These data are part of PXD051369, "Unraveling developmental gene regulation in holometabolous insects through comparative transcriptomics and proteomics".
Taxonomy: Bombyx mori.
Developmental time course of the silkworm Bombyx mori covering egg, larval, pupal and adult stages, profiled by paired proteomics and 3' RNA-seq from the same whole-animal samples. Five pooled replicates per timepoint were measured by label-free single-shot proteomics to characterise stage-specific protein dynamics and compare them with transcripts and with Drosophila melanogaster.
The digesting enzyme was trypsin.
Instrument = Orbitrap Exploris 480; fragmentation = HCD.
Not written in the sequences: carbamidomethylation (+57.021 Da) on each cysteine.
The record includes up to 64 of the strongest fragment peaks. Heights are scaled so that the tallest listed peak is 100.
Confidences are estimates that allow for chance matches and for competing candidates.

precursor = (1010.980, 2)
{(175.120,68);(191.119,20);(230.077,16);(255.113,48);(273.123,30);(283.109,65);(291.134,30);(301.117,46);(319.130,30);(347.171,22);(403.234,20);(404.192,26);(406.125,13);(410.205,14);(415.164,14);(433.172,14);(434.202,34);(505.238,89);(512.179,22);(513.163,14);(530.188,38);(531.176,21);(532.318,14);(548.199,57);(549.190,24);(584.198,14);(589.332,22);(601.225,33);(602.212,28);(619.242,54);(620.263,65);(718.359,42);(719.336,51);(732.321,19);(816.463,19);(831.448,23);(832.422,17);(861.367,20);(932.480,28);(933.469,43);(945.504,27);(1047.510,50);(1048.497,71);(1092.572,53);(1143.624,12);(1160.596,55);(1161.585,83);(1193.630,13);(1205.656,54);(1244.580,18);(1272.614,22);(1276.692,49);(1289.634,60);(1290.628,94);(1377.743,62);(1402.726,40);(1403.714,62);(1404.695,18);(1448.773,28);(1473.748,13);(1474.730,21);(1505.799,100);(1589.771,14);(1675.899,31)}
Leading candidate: (ac)-EFNDALELDTIVNASGDR - 65%
Peak identities:
175.120,y1
230.077,int. ND
273.123,y2-NH3
291.134,a2
301.117,b2-H2O
319.130,b2
347.171,y3
415.164,b3-H2O
433.172,b3
434.202,y4
505.238,y5
530.188,b4-H2O
531.176,b4-NH3
548.199,b4
601.225,b5-H2O
602.212,b5-NH3
619.242,b5
718.359,y7
732.321,b6
831.448,y8
861.367,b7
932.480,y9
1047.510,y10
1160.596,y11
1272.614,y12-NH3
1289.634,y12
1290.628,y12 13C
1402.726,y13
1473.748,y14